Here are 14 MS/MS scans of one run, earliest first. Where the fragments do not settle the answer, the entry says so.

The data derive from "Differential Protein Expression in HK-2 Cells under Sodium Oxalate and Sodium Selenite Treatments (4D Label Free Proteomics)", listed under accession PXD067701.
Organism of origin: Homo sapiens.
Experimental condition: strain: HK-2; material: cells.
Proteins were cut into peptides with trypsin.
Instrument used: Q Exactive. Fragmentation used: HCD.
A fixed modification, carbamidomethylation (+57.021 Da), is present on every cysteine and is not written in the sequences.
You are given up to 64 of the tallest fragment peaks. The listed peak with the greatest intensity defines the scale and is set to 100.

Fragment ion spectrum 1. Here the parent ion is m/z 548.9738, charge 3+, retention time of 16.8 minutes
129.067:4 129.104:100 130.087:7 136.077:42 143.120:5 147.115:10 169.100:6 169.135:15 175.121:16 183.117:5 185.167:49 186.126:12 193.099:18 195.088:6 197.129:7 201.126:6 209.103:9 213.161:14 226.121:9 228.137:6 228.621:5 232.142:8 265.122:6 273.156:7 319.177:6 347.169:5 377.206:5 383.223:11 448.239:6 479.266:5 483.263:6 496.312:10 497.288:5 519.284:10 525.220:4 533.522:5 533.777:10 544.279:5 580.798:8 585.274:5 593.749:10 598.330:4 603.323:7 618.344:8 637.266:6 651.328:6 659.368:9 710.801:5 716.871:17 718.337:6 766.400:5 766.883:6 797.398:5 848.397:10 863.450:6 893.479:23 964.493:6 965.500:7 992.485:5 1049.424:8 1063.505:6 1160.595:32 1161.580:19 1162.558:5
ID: LVSGKPAESSAVAATEK
Est. probability: 99%
Cleavages seen: 10 of 16; Termini: one end was not made by the enzyme
Fragment assignments:
m/z 147.115: y(1)
m/z 377.206: y(3)
m/z 448.239: y(4)
m/z 519.284: y(5)
m/z 618.344: y(6)
m/z 863.450: y(9)
m/z 992.485: y(10)
m/z 1160.595: y(12)
m/z 580.798: y(12)(2+)
m/z 716.871: y(15)(2+)
m/z 766.400: y(16)(2+)
m/z 213.161: b(2)
m/z 129.104: y(1)-18
m/z 130.087: y(1)-17
m/z 185.167: a(2)
m/z 273.156: internal SGK

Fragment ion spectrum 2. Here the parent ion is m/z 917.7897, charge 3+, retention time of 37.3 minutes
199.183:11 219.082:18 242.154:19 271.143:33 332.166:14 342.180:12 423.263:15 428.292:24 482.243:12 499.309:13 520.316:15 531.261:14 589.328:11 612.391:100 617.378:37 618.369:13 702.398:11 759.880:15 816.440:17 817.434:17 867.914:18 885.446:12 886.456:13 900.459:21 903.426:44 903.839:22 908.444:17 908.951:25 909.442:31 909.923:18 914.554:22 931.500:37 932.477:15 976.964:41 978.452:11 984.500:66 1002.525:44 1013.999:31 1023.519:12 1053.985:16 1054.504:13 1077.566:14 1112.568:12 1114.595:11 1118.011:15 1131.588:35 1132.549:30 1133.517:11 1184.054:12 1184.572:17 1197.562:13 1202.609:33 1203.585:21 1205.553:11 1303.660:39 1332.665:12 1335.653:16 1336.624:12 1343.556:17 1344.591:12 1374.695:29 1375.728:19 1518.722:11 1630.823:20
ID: GVNASAQK[Carbamyl]FATDGEGYKPCDPQVIR
Est. probability: 40%
Fragment assignments:
m/z 612.391: y(5)
m/z 984.500: y(8)
m/z 1112.568: y(9)
m/z 1332.665: y(11)
m/z 1518.722: y(13)
m/z 759.880: y(13)(2+)
m/z 867.914: y(15)(2+)
m/z 903.426: y(16)(2+)
m/z 976.964: y(17)(2+)
m/z 1205.553: y(21)(2+)
m/z 271.143: b(3)
m/z 342.180: b(4)
m/z 1053.985: y(18)-17(2+)
m/z 1118.011: y(19)-17(2+)
m/z 482.243: b(6)-18

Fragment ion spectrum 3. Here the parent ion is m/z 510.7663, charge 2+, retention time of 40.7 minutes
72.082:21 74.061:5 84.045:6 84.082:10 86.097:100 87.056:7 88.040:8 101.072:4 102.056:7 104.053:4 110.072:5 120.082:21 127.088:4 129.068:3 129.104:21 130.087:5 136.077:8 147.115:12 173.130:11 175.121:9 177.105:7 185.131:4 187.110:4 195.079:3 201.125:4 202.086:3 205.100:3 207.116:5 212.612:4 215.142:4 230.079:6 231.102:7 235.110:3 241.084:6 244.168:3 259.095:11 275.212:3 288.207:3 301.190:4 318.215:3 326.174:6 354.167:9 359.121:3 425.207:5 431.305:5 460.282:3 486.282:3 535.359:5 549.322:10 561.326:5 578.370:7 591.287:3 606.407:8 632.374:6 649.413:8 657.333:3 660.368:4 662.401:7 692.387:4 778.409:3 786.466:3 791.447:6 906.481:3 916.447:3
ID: NDEINFLR
Est. probability: 80%
Fragment assignments:
m/z 175.121: y(1)
m/z 288.207: y(2)
m/z 549.322: y(4)
m/z 662.401: y(5)
m/z 791.447: y(6)
m/z 906.481: y(7)
m/z 230.079: b(2)
m/z 359.121: b(3)
m/z 87.056: a(1)
m/z 202.086: a(2)
m/z 84.045: immonium E-18
m/z 86.097: immonium L/I
m/z 88.040: immonium D
m/z 102.056: immonium E
m/z 120.082: immonium F

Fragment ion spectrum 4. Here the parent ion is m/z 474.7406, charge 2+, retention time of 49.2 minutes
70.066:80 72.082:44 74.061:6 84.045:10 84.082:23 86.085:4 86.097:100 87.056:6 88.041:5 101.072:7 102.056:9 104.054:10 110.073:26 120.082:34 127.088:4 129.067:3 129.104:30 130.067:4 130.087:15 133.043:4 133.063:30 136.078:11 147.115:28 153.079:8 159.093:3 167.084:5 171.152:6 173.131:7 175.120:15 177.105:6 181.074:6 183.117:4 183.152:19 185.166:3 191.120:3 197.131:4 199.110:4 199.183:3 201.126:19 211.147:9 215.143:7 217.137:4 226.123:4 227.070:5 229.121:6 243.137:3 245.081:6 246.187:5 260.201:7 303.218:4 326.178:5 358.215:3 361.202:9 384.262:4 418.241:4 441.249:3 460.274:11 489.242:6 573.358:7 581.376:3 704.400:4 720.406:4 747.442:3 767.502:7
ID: EDMLVWR
Est. probability: 75%
Fragment assignments:
m/z 175.120: y(1)
m/z 361.202: y(2)
m/z 460.274: y(3)
m/z 573.358: y(4)
m/z 704.400: y(5)
m/z 245.081: b(2)
m/z 227.070: b(2)-18
m/z 102.056: a(1)
m/z 72.082: immonium V
m/z 84.045: immonium E-18
m/z 86.097: immonium L/I
m/z 88.041: immonium D
m/z 104.054: immonium M
m/z 159.093: immonium W

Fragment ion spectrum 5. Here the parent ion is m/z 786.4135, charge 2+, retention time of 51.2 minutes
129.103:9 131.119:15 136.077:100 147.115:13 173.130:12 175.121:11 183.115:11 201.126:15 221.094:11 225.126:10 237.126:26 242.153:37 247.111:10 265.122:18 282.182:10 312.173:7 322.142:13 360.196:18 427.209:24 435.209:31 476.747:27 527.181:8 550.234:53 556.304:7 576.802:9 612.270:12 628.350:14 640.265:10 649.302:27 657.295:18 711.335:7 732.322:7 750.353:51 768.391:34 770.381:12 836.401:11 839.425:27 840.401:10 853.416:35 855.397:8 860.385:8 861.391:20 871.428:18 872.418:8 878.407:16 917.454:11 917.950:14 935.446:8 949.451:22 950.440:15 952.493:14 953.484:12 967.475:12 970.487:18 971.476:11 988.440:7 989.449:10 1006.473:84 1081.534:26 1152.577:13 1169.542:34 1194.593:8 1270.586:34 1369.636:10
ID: YTLLNQAPDMLHR
Est. probability: 99%
Cleavages seen: 9 of 12; Termini: one end was not made by the enzyme
Fragment assignments:
m/z 175.121: y(1)
m/z 312.173: y(2)
m/z 556.304: y(4)
m/z 768.391: y(6)
m/z 839.425: y(7)
m/z 967.475: y(8)
m/z 1081.534: y(9)
m/z 1194.593: y(10)
m/z 265.122: b(2)
m/z 949.451: y(8)-18
m/z 950.440: y(8)-17
m/z 247.111: b(2)-18
m/z 360.196: b(3)-18
m/z 237.126: a(2)
m/z 136.077: immonium Y

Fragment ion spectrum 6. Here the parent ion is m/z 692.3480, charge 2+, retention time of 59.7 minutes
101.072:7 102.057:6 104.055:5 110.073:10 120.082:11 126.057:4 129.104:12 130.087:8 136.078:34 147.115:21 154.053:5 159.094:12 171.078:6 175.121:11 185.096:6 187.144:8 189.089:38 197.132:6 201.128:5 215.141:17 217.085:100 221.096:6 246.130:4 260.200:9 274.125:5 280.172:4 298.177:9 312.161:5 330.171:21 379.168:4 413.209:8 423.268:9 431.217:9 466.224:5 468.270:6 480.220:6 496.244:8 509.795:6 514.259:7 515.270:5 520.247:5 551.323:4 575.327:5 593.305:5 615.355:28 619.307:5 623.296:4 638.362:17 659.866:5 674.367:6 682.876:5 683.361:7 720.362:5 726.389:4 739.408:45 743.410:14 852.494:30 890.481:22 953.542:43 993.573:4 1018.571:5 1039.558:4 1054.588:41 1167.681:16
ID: YGSWFQPTIER
Est. probability: 85%
Cleavages seen: 5 of 10; Termini: one end was not made by the enzyme
Fragment assignments:
m/z 175.121: y(1)
m/z 615.355: y(5)
m/z 743.410: y(6)
m/z 890.481: y(7)
m/z 221.096: b(2)
m/z 726.389: y(6)-17
m/z 101.072: immonium Q
m/z 102.057: immonium E
m/z 120.082: immonium F
m/z 136.078: immonium Y
m/z 159.094: immonium W

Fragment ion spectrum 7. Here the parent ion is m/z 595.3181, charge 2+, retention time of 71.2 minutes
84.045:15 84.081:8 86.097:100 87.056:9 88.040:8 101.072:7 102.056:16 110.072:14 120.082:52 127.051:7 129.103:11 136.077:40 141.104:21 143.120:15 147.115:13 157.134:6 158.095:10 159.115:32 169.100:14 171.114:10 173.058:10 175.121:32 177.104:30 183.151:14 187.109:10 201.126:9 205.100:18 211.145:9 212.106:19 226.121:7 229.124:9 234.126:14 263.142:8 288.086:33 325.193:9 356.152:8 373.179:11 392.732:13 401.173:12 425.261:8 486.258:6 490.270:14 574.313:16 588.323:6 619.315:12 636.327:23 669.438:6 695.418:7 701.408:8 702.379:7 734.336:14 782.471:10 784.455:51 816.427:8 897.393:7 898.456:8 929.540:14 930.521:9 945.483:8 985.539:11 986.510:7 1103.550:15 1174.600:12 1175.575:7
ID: GFSNPINWVR
Est. probability: 50%
Fragment assignments:
m/z 175.121: y(1)
m/z 574.313: y(4)
m/z 784.455: y(6)
m/z 392.732: y(6)(2+)
m/z 985.539: y(8)
m/z 205.100: b(2)
m/z 158.095: y(1)-17
m/z 177.104: a(2)
m/z 325.193: internal NPI
m/z 86.097: immonium L/I
m/z 87.056: immonium N
m/z 120.082: immonium F

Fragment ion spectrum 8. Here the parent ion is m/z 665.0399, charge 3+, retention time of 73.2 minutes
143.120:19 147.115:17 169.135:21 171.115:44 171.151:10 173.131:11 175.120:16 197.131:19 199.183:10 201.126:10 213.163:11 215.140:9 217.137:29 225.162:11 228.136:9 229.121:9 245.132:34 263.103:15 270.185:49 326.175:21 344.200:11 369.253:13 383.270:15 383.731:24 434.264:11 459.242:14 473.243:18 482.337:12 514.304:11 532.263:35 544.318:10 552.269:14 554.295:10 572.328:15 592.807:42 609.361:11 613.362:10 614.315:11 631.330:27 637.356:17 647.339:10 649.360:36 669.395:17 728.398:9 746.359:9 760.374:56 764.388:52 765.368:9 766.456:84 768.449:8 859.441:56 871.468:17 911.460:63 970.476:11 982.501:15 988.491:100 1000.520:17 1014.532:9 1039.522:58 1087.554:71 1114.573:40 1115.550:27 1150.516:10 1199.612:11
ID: LRPELFDENLPPNTPLK
Est. probability: 70%
Fragment assignments:
m/z 147.115: y(1)
m/z 669.395: y(6)
m/z 766.456: y(7)
m/z 383.731: y(7)(2+)
m/z 609.361: b(5)
m/z 871.468: b(7)
m/z 1000.520: b(8)
m/z 1114.573: b(9)
m/z 614.315: b(10)(2+)
m/z 175.120: b(3)-18(2+)
m/z 982.501: b(8)-18

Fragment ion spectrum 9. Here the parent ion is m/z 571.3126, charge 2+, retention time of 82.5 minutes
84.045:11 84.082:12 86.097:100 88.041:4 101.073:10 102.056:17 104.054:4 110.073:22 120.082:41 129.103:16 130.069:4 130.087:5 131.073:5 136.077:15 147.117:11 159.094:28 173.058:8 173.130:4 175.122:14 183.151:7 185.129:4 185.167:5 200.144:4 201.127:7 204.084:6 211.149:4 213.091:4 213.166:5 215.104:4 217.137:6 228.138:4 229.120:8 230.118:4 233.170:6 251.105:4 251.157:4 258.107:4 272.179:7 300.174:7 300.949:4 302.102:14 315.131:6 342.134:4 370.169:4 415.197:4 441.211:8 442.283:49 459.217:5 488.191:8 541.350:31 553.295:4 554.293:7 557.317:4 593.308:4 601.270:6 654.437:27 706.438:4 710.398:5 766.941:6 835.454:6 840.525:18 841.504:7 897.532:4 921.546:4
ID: DGEWLVPIGR
Est. probability: 99%
Cleavages seen: 6 of 9; Termini: one end was not made by the enzyme
Fragment assignments:
m/z 175.122: y(1)
m/z 442.283: y(4)
m/z 541.350: y(5)
m/z 654.437: y(6)
m/z 840.525: y(7)
m/z 173.058: b(2)
m/z 302.102: b(3)
m/z 488.191: b(4)
m/z 601.270: b(5)
m/z 88.041: a(1)
m/z 183.151: internal PI-28
m/z 211.149: internal PI
m/z 272.179: internal WL-28
m/z 300.174: internal WL
m/z 84.045: immonium E-18
m/z 86.097: immonium L/I
m/z 102.056: immonium E
m/z 159.094: immonium W

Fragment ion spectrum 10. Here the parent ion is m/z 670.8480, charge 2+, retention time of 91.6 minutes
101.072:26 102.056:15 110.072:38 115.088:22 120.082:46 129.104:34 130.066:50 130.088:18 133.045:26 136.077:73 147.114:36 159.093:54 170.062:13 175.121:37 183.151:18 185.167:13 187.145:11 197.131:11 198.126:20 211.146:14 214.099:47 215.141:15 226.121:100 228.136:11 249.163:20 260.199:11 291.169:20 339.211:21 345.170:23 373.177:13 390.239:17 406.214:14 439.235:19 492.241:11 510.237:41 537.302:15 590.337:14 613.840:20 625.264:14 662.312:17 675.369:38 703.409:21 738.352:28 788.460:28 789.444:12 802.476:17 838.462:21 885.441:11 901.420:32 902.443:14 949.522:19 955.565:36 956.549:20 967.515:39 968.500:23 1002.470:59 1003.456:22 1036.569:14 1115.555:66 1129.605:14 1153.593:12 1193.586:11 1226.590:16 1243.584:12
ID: SGCSFVLALMQK
Est. probability: 80%
Fragment assignments:
m/z 147.114: y(1)
m/z 406.214: y(3)
m/z 590.337: y(5)
m/z 703.409: y(6)
m/z 802.476: y(7)
m/z 1036.569: y(9)
m/z 130.088: y(1)-17
m/z 120.082: immonium F

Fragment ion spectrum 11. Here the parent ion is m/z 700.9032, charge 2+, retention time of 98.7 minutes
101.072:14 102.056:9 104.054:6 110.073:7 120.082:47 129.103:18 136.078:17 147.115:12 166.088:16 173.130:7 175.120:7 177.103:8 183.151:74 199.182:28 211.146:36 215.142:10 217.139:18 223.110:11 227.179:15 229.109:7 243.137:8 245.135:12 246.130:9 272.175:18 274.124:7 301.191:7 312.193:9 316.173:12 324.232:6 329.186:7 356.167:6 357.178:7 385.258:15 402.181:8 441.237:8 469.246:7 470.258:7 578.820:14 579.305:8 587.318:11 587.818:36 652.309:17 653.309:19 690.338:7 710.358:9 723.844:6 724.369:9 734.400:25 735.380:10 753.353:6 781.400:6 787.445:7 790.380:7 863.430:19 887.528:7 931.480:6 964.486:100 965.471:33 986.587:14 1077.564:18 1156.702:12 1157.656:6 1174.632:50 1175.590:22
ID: ILPITEFSDIPR
Est. probability: 99%
Cleavages seen: 9 of 11; Termini: one end was not made by the enzyme
Fragment assignments:
m/z 175.120: y(1)
m/z 272.175: y(2)
m/z 385.258: y(3)
m/z 587.318: y(5)
m/z 734.400: y(6)
m/z 863.430: y(7)
m/z 964.486: y(8)
m/z 1077.564: y(9)
m/z 1174.632: y(10)
m/z 587.818: y(10)(2+)
m/z 227.179: b(2)
m/z 324.232: b(3)
m/z 578.820: y(10)-18(2+)
m/z 579.305: y(10)-17(2+)
m/z 199.182: a(2)
m/z 441.237: internal PITE
m/z 102.056: immonium E
m/z 120.082: immonium F

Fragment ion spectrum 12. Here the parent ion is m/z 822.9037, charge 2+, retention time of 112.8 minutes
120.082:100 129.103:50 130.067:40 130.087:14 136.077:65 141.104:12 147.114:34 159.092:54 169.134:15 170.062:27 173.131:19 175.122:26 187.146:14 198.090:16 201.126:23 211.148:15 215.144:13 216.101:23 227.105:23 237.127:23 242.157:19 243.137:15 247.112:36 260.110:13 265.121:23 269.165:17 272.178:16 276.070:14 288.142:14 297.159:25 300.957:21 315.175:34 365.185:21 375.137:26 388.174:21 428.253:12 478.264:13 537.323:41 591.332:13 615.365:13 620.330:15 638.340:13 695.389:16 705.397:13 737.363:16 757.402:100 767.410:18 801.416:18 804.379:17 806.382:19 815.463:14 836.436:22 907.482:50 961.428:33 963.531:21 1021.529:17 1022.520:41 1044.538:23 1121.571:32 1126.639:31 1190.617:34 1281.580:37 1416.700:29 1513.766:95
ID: YTVCDVAMNIIMSK
Est. probability: 99%
Cleavages seen: 9 of 13; Termini: one end was not made by the enzyme
Fragment assignments:
m/z 147.114: y(1)
m/z 365.185: y(3)
m/z 478.264: y(4)
m/z 705.397: y(6)
m/z 836.436: y(7)
m/z 907.482: y(8)
m/z 1121.571: y(10)
m/z 1281.580: y(11)
m/z 265.121: b(2)
m/z 129.103: y(1)-18
m/z 130.087: y(1)-17
m/z 247.112: b(2)-18
m/z 237.127: a(2)
m/z 375.137: internal VCD
m/z 136.077: immonium Y

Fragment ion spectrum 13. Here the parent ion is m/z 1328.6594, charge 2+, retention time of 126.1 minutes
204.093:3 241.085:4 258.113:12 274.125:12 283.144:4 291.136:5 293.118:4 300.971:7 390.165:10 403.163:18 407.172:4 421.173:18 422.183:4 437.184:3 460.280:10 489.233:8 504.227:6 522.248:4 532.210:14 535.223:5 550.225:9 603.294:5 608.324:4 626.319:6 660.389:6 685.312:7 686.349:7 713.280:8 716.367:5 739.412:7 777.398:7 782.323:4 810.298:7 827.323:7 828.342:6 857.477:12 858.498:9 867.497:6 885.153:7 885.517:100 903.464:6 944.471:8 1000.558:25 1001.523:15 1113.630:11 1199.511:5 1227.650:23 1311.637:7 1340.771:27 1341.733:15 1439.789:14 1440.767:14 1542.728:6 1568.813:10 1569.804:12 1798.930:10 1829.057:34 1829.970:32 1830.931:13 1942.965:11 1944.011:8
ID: EYQEYNPYEVLN[Deamidated]LDPGATVAEIK
Est. probability: 60%
Fragment assignments:
m/z 460.280: y(4)
m/z 660.389: y(6)
m/z 885.517: y(9)
m/z 1113.630: y(11)
m/z 1341.733: y(13)
m/z 1440.767: y(14)
m/z 1829.970: y(17)
m/z 1944.011: y(18)
m/z 293.118: b(2)
m/z 421.173: b(3)
m/z 550.225: b(4)
m/z 713.280: b(5)
m/z 827.323: b(6)
m/z 867.497: y(9)-18
m/z 403.163: b(3)-18
m/z 532.210: b(4)-18
m/z 810.298: b(6)-17

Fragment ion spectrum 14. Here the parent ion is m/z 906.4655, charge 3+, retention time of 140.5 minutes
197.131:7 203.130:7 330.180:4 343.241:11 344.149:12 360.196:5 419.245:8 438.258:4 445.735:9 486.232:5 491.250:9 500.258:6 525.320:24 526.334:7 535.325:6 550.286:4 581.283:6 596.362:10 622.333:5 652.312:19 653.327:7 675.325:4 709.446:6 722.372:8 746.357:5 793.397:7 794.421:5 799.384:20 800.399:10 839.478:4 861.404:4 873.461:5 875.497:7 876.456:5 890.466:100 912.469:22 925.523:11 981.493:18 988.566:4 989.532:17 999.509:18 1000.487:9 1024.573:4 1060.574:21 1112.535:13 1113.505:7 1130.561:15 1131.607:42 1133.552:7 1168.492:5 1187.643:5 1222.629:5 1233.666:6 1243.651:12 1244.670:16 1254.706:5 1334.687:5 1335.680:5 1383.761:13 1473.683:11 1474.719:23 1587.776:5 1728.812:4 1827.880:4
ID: HSQDLAFLSMLN[Deamidated]DIAAVPATAMPFR
Est. probability: 95%
Cleavages seen: 14 of 24
Fragment assignments:
m/z 419.245: y(3)
m/z 550.286: y(4)
m/z 722.372: y(6)
m/z 890.466: y(8)
m/z 445.735: y(8)(2+)
m/z 989.532: y(9)
m/z 1060.574: y(10)
m/z 1131.607: y(11)
m/z 794.421: y(15)(2+)
m/z 581.283: b(5)
m/z 652.312: b(6)
m/z 799.384: b(7)
m/z 912.469: b(8)
m/z 999.509: b(9)
m/z 500.258: b(9)(2+)
m/z 1473.683: b(13)
m/z 981.493: b(9)-18
m/z 491.250: b(9)-18(2+)
m/z 1112.535: b(10)-18
m/z 1113.505: b(10)-17
m/z 197.131: internal VP
m/z 344.149: internal LN[Deamidated]D